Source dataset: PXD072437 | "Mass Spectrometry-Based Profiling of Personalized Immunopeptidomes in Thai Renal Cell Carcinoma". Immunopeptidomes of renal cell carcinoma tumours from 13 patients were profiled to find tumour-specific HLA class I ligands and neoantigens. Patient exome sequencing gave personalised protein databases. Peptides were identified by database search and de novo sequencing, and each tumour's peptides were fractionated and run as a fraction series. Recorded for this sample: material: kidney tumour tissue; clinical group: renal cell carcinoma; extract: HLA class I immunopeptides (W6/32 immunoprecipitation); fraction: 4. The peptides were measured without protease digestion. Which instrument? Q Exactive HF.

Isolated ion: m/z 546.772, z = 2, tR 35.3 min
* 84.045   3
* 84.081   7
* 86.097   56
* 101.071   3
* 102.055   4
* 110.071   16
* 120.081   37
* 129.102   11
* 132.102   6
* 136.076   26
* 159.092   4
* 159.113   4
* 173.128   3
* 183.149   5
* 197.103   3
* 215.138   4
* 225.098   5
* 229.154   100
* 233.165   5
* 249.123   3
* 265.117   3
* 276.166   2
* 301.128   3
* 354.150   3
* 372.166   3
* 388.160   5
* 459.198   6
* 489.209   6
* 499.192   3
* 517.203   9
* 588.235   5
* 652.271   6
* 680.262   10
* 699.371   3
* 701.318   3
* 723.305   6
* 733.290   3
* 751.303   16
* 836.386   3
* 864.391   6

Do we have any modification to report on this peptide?
No, none to report.

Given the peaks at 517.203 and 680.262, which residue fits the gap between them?
Spacing 163.059 -> tyrosine (Y), residue mass 163.063.

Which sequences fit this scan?
YESHYALPL (confident, 99%)

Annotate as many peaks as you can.
132.102 y1; 229.154 y2; 517.203 b4; 680.262 b5; 751.303 b6; 864.391 b7; 499.192 b4-H2O; 733.290 b6-H2O; 265.117 a2; 489.209 a4; 652.271 a5; 723.305 a6; 197.103 SH-CO internal; 225.098 SH internal; 301.128 HY internal; 372.166 HYA internal; 388.160 SHY internal; 459.198 SHYA internal; 84.045 imm E-H2O; 86.097 imm L/I; 102.055 imm E; 110.071 imm H; 136.076 imm Y

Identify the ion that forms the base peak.
The peak at m/z 229.154 is the ion y2, which here means the last 2 residues (PL), charge 1+.